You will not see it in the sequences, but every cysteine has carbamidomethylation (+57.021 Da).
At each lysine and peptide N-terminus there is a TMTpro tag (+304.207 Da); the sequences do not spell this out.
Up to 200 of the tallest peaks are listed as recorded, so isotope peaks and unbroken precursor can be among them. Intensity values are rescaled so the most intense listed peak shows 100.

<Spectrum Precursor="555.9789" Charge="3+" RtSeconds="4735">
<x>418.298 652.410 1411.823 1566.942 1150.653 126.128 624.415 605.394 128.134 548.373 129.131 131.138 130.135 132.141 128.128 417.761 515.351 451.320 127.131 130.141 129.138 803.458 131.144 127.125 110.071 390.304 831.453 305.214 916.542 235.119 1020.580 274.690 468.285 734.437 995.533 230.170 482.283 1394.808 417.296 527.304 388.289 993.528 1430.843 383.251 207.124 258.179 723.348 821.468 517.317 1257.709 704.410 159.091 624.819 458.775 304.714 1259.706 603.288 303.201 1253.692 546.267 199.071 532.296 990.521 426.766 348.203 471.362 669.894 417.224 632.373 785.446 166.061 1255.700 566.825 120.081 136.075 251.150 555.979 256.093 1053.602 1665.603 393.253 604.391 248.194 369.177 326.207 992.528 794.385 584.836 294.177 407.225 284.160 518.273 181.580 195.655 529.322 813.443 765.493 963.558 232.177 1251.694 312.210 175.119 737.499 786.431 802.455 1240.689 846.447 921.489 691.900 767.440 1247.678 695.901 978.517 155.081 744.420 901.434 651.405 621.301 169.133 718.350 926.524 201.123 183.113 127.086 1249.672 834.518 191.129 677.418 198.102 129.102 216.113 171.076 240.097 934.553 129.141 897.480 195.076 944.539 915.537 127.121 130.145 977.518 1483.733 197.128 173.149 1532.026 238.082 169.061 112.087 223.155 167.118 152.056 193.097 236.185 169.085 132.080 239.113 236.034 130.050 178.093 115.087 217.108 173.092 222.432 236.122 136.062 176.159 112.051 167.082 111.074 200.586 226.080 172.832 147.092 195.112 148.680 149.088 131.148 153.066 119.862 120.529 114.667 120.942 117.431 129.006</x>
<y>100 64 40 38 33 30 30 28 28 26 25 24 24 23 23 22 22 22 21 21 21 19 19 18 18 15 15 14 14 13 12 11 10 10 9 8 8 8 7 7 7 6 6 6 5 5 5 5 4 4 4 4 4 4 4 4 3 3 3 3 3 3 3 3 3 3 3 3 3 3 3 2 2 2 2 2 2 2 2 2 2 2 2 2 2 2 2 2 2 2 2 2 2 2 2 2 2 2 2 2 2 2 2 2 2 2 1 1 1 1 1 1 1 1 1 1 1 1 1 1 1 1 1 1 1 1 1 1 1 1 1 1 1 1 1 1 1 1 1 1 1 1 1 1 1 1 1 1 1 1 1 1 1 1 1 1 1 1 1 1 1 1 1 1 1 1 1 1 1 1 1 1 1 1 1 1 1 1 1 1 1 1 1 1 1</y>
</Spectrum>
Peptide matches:
1) IPHLS[Phospho]EGPK	99%
Mods: phosphorylation on S5 | Error: +0.0 ppm | Explained intensity: 71% | Bonds covered: 8 of 8 | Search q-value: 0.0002 | Protein: Acyl-CoA-binding domain-containing protein 5 (Acbd5, Q5XG73) | Protein positions: 391-399 | Precursor neutral mass: 1664.915 Da
Fragment ions:
  110.071 imm(H)
  111.074 imm(H) M+1
  126.128 reporter ion
  127.086 internal-GP-CO
  127.121 reporter ion
  127.125 reporter ion
  127.131 reporter ion
  128.128 reporter ion
  128.134 reporter ion
  129.131 reporter ion
  129.138 reporter ion
  129.141 reporter ion
  130.135 reporter ion
  130.141 reporter ion
  130.145 reporter ion
  131.138 reporter ion
  131.144 reporter ion
  131.148 reporter ion
  132.141 reporter ion
  155.081 internal-GP
  207.124 internal-PH-CO
  223.155 internal-HL-CO
  235.119 internal-PH
  236.122 internal-PH M+1
  251.150 internal-HL
  274.690 y2++
  303.201 y3++
  305.214 cleaved tag
  348.203 internal-PHL
  383.251 b4++
  390.304 a1
  417.761 b5-H3PO4++
  418.298 b1
  451.320 y1
  458.775 y6-H3PO4++
  482.283 b6-H3PO4++
  515.351 b2
  527.304 y7-H3PO4++
  548.373 y2
  555.979 p+++
  605.394 y3
  624.415 a3
  624.819 y8++
  652.410 b3
  734.437 y4
  737.499 a4
  765.493 b4
  803.458 y5-H3PO4
  834.518 b5-H3PO4
  901.434 y5
  916.542 y6-H3PO4
  963.558 b6-H3PO4
  1020.580 b7-H3PO4
  1053.602 y7-H3PO4
  1150.653 y8-H3PO4

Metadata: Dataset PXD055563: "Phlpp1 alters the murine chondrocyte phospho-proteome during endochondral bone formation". The biological source of the sample is Mus musculus. Recorded for this sample: material: chondrocytes; extract: phosphopeptide enriched (Fe-NTA); fraction: 04. The protease used was trypsin. Instrument = Orbitrap Fusion Lumos.